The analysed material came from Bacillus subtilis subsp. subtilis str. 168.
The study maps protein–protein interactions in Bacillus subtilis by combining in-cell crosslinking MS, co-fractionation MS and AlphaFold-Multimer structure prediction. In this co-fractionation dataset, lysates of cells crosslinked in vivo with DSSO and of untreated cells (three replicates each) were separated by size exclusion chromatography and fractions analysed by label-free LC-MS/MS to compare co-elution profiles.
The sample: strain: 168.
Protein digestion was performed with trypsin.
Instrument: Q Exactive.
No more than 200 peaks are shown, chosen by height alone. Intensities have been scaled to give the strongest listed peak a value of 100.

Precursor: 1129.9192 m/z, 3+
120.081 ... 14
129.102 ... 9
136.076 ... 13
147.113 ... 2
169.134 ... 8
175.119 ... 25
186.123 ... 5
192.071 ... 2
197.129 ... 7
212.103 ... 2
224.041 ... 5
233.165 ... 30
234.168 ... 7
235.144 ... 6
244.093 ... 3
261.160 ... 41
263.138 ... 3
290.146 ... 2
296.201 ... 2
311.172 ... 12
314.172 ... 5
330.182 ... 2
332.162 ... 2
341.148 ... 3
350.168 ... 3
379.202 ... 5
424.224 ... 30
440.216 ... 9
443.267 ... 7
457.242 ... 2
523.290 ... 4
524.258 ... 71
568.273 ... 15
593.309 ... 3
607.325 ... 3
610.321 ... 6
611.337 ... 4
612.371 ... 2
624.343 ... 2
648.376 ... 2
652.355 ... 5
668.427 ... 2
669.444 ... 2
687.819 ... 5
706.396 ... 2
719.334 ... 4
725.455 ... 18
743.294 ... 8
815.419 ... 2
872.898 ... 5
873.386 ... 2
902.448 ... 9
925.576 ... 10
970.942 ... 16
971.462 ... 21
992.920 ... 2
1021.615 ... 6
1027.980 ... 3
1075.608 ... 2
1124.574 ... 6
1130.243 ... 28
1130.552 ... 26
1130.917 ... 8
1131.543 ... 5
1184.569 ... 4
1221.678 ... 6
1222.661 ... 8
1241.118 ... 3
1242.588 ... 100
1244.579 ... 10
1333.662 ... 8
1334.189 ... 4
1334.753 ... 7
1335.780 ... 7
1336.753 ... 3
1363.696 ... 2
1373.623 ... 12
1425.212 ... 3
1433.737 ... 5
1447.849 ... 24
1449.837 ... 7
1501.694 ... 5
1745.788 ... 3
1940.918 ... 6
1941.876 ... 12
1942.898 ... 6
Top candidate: FIYVSLGKIEALLPVNEQMPNESYKPHDR [very strong]
PTMs: none
Formula: C154H239N39O45S
Intensity explained: 65%
Bond coverage: 18 of 28
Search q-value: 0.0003
Protein match: Transcription termination/antitermination protein NusA (nusA, P32727)
Measured neutral mass: 3386.736 Da
Order not fixed by the main ion series: F1-I2, L6-I9, E10-A11, P14-V15, N16-E17, P20-E22, P26-H27
Peak assignments: immonium F = 120.081, immonium Y = 136.076, int(PV-28) = 169.134, y1 = 175.119, int(GK) = 186.123, int(PV) = 197.129, int(PN) = 212.103, a2 = 233.165, a2 isotope = 234.168, int(YV-28) = 235.144, int(NE) = 244.093, b2 = 261.160, int(YV) = 263.138, y2 = 290.146, int(PVN) = 311.172, int(IEA) = 314.172, int(YVS-18) = 332.162, int(PNE) = 341.148, int(YVS) = 350.168, b3 = 424.224, int(PVNE) = 440.216, b4 = 523.290, y4 = 524.258, int(PVNEQ) = 568.273, b5 = 610.321, b11^2 = 611.337, y5 = 652.355, int(PNESYK) = 719.334, y6 = 815.419, y14^2 = 872.898, y7 = 902.448, y16^2 = 970.942, b9 = 1021.615, b11 = 1221.678, y10 = 1242.588, b12 = 1334.753, y11 = 1373.623, b13 = 1447.849, y12 = 1501.694, y16 = 1940.918